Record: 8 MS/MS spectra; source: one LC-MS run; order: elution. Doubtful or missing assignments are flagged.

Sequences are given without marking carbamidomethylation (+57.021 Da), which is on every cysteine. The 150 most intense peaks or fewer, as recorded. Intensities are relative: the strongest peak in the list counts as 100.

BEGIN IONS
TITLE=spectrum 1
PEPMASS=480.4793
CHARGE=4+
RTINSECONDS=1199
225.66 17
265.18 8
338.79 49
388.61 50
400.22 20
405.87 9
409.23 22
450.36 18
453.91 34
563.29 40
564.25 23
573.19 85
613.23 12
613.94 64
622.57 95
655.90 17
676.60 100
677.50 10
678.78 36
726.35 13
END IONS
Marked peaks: {"225.66": "y4^2+", "338.79": "y6^2+", "388.61": "y7^2+", "409.23": "b3-NH3", "450.36": "y4", "563.29": "y5", "573.19": "b10^2+", "622.57": "b11^2+", "676.60": "y6", "677.50": "y6 isotope", "678.78": "b12^2+"}
Call: KCHTCQNGGTVILMDGK [highly likely]
Calculated monoisotopic mass: 1917.8859 Da; Precursor error: +1.1 ppm; Matched intensity: 72%; Taxon: Homo sapiens

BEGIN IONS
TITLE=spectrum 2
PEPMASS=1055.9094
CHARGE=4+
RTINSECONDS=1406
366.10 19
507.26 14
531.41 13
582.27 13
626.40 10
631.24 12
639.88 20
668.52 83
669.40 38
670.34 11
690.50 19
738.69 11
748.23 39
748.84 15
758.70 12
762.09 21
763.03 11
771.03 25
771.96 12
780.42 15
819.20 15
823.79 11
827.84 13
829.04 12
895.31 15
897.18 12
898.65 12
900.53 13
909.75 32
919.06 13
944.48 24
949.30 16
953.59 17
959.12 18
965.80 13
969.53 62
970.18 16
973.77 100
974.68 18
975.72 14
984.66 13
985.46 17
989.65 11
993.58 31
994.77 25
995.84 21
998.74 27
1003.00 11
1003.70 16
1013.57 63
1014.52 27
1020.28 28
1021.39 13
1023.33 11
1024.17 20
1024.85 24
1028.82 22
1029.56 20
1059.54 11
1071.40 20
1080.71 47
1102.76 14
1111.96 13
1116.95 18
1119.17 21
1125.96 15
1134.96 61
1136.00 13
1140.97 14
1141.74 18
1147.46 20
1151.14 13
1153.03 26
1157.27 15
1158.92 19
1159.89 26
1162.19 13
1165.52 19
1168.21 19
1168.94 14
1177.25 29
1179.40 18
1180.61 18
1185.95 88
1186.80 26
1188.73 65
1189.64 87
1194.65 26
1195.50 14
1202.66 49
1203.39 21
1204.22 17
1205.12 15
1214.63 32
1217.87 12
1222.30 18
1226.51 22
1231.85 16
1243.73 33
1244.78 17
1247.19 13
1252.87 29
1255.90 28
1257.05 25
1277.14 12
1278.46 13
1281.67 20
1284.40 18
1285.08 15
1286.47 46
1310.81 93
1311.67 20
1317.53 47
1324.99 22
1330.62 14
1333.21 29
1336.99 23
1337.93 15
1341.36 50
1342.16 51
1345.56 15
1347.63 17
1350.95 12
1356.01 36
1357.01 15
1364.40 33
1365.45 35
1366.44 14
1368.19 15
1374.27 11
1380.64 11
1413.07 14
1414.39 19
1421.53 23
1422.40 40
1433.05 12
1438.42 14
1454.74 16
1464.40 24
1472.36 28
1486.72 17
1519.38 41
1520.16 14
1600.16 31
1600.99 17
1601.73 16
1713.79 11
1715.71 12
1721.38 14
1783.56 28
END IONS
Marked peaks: {"531.41": "y4", "582.27": "b5", "668.52": "y5", "669.40": "y5 isotope", "748.23": "b12^2+", "898.65": "b7", "1013.57": "b8", "1014.52": "b8 isotope", "1028.82": "y16^2+", "1119.17": "b18^2+", "1141.74": "b9", "1202.66": "y19^2+", "1243.73": "y9", "1244.78": "y9 isotope", "1317.53": "b31^3+", "1341.36": "b22^2+", "1364.40": "y21^2+", "1380.64": "y10", "1472.36": "y23^2+"}
Call: TLDHDRCDQHTDCYSCTANTNDCHWCNDHCVPR [highly likely]
Calculated monoisotopic mass: 4219.5891 Da; Precursor error: +4.6 ppm; Matched intensity: 18%; Taxon: Homo sapiens

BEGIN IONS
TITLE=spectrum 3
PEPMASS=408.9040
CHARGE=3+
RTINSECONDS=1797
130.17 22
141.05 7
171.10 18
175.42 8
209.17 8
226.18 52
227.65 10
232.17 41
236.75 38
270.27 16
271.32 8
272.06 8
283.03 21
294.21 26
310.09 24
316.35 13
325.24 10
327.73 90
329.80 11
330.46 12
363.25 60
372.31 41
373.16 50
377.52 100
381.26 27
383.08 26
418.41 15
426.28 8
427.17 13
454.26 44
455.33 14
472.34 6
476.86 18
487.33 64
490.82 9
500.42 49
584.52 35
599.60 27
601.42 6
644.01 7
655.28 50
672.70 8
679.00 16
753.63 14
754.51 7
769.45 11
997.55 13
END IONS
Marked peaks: {"236.75": "y4^2+ or b5^2+", "377.52": "y7^2+ or b8^2+", "454.26": "b5-H2O or y4-H2O", "753.63": "y7 or b8"}
Call: SPSLSLAPLSPR [more likely than not]

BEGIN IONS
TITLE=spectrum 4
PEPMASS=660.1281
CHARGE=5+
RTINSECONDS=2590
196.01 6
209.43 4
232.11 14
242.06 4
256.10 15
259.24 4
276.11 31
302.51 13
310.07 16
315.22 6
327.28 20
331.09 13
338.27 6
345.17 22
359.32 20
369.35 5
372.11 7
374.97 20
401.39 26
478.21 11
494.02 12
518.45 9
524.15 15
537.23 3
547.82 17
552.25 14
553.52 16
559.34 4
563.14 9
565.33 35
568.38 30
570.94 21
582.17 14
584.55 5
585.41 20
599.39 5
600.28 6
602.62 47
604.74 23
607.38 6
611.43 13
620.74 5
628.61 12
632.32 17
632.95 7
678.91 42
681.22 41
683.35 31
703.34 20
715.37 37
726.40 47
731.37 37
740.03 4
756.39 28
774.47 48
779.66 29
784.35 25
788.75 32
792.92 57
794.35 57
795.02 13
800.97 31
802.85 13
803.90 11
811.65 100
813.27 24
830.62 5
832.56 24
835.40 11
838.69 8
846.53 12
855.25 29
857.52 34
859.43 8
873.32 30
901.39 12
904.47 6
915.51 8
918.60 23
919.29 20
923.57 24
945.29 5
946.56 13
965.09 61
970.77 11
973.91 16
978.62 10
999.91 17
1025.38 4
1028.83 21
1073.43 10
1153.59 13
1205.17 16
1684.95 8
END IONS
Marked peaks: nothing assigned
Call: unknown

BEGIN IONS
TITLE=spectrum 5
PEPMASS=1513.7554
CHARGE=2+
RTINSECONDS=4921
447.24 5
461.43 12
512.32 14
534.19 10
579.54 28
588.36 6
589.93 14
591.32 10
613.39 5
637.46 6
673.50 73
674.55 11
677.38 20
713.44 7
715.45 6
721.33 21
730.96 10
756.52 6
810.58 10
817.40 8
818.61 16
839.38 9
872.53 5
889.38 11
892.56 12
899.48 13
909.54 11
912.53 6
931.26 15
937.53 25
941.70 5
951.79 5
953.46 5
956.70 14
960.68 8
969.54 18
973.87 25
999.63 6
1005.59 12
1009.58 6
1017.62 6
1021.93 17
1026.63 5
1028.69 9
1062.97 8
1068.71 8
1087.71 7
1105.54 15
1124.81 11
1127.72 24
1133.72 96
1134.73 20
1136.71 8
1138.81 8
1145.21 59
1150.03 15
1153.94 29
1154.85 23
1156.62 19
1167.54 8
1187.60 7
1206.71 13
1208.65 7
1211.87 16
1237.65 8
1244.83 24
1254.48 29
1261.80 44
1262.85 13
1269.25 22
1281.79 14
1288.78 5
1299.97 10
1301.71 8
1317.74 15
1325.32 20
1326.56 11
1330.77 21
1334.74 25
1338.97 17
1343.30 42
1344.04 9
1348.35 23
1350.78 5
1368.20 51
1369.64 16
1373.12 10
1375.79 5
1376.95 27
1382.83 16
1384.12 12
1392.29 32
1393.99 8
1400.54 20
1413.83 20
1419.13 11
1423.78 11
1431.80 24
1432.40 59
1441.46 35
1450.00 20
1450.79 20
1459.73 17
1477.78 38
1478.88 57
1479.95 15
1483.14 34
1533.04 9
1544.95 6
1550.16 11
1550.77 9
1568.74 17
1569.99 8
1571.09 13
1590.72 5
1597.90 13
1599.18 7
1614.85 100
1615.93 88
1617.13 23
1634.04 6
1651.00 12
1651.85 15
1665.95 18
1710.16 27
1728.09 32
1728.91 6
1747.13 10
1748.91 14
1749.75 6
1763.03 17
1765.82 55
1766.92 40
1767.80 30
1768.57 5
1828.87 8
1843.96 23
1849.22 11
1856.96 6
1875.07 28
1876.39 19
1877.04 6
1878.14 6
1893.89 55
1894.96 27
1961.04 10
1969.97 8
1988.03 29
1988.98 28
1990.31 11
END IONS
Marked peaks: {"461.43": "y4", "588.36": "b5-H2O", "673.50": "y6", "674.55": "y6 isotope", "721.33": "b6", "756.52": "y7-H2O", "817.40": "b7-H2O", "892.56": "b8", "937.53": "y8", "1133.72": "y10", "1153.94": "y20^2+", "1261.80": "y11", "1262.85": "y11 isotope", "1281.79": "b11-H2O", "1343.30": "y23^2+", "1376.95": "y12", "1477.78": "y13", "1597.90": "y14-NH3", "1614.85": "y14", "1615.93": "y14 isotope", "1651.00": "b14", "1651.85": "b14 isotope", "1728.09": "y15", "1728.91": "y15 isotope", "1748.91": "b15-NH3", "1749.75": "b15-NH3 isotope", "1765.82": "b15", "1766.92": "b15 isotope", "1856.96": "y16-H2O", "1875.07": "y16", "1877.04": "b16-NH3", "1878.14": "b16-NH3 isotope", "1893.89": "b16", "1894.96": "b16 isotope", "1988.03": "y17", "1988.98": "y17 isotope"}
Call: MPITYDNGFLFIHTDKPVYTPDQSVK [almost certain]
Calculated monoisotopic mass: 3025.4895 Da; Precursor error: +2.2 ppm; Matched intensity: 38%; Taxon: Homo sapiens

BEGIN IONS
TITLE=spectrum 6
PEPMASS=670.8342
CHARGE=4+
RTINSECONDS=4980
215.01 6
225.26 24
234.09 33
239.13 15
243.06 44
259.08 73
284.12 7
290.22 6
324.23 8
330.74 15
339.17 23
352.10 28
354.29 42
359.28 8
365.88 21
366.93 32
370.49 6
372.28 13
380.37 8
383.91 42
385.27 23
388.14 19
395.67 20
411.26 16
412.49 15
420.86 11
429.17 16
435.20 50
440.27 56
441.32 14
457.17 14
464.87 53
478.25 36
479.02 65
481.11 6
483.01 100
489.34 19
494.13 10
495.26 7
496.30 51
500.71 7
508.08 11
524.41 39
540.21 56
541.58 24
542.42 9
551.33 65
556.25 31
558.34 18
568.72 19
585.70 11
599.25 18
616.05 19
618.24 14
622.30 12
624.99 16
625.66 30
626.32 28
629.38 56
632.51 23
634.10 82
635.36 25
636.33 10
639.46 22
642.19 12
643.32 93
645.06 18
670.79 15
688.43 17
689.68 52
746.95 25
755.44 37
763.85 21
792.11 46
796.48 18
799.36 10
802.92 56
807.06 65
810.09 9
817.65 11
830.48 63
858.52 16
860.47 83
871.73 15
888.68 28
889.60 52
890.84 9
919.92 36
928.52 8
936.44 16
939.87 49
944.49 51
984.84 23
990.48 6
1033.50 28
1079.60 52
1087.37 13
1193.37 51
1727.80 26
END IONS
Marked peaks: nothing assigned
Call: none found

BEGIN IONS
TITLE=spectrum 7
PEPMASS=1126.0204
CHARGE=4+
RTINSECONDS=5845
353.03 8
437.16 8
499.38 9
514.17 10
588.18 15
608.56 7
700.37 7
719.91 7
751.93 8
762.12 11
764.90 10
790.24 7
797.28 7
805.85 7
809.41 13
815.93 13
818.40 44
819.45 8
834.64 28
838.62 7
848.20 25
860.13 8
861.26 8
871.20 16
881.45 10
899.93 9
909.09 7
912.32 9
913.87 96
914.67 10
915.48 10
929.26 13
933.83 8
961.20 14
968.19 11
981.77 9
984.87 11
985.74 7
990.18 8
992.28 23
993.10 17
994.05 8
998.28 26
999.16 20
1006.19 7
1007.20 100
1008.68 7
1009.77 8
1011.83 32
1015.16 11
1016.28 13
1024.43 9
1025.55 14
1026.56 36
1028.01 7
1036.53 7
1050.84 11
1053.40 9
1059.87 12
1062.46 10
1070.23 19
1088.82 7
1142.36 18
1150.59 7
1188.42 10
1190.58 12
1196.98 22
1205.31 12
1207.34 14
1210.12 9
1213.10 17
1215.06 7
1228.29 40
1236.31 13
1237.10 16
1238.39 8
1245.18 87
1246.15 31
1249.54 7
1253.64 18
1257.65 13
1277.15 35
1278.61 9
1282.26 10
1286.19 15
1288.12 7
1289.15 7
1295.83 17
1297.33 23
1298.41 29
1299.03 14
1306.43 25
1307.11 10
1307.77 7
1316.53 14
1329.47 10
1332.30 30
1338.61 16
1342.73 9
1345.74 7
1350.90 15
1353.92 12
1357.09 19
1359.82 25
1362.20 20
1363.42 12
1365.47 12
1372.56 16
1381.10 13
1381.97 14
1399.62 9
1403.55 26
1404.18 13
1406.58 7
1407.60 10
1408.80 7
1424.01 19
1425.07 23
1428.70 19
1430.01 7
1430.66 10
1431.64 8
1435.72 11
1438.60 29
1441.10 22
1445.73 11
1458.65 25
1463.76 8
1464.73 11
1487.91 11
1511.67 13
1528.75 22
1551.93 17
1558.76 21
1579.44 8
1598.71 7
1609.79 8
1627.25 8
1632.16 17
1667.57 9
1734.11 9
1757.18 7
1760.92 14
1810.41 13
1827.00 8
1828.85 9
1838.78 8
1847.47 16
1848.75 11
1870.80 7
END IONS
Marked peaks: {"700.37": "y12^2+", "809.41": "y7", "818.40": "b7", "819.45": "b7 isotope", "913.87": "b16^2+", "915.48": "b8", "1007.20": "b17^2+", "1025.55": "y9 or b9-H2O", "1026.56": "b9-NH3", "1088.82": "y19^2+", "1228.29": "b21^2+", "1245.18": "y22^2+", "1307.11": "b23^2+", "1399.62": "y12", "1403.55": "y24^2+ or b37^3+", "1428.70": "b13-NH3 or b25-H2O^2+", "1445.73": "b13", "1528.75": "y13 or y26^2+", "1551.93": "b27^2+", "1558.76": "b14", "1579.44": "y27^2+", "1609.79": "y14-H2O", "1827.00": "b16", "1870.80": "y16-H2O"}
Call: RDTANLFPQTSLTLHMWPDTEGTFNVECLTTDHYTGGM(+15.99)K [almost certain]
Calculated monoisotopic mass: 4500.0461 Da; Precursor error: +1.4 ppm; Matched intensity: 28%; Taxon: Homo sapiens

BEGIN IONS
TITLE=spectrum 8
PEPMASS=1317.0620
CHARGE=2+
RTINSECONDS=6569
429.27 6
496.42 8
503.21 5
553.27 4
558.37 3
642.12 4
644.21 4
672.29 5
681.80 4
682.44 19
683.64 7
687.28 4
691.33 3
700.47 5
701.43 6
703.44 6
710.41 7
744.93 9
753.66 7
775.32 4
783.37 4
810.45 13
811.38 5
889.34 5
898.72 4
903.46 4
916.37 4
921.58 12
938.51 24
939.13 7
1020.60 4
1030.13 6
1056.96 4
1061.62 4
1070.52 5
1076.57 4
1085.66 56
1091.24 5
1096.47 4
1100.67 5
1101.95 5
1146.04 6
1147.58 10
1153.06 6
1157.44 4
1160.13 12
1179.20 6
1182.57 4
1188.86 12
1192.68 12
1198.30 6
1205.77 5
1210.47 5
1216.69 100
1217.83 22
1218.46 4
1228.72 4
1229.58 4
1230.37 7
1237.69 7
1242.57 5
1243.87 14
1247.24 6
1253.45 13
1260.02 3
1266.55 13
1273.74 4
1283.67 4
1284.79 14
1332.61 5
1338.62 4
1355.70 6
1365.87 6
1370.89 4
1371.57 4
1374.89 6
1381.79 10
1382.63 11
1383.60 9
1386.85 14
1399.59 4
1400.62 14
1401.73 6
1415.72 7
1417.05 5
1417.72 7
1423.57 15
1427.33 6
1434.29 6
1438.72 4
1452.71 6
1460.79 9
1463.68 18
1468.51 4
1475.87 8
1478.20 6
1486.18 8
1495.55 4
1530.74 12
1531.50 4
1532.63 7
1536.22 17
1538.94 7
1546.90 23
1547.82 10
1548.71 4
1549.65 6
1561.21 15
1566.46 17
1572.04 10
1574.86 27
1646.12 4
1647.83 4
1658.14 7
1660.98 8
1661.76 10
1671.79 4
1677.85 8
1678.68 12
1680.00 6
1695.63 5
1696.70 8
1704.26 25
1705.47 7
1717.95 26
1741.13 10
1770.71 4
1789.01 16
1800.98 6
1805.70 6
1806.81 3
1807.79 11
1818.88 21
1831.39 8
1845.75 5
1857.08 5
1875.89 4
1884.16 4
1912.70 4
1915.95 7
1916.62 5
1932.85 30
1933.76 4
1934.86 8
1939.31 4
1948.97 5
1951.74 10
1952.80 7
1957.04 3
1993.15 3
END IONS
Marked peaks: {"496.42": "y3", "682.44": "y4", "701.43": "b6", "810.45": "y6", "811.38": "y6 isotope", "916.37": "b8", "921.58": "y7-NH3", "938.51": "y7", "1070.52": "b10-NH3", "1085.66": "y8", "1216.69": "y9", "1217.83": "y9 isotope", "1229.58": "b11-H2O", "1386.85": "y11", "1399.59": "b13-H2O", "1400.62": "b13-NH3", "1401.73": "b13-NH3 isotope", "1417.72": "b13", "1530.74": "b14-H2O", "1546.90": "y12", "1547.82": "y12 isotope", "1660.98": "y13", "1677.85": "b15-H2O", "1678.68": "b15-NH3", "1717.95": "y14", "1800.98": "y15-H2O", "1818.88": "y15", "1915.95": "y16-NH3", "1932.85": "y16", "1933.76": "y16 isotope", "1934.86": "b18-NH3"}
Call: DQDNDLNTGNCAVMFQGAWWYK [almost certain]
Calculated monoisotopic mass: 2632.1111 Da; Precursor error: -0.6 ppm; Matched intensity: 38%; Taxon: Homo sapiens

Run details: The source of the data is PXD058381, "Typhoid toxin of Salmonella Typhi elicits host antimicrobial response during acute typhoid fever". Species of origin: Homo sapiens. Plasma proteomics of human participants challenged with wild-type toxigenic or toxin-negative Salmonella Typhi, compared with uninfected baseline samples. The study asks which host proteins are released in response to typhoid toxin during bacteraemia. Experimental condition: material: blood plasma, immunodepleted of 14 abundant proteins. The digestion used trypsin. Which instrument and fragmentation? LTQ Orbitrap Elite and CID. Low-resolution MS/MS; allow 0.5 m/z on fragment masses.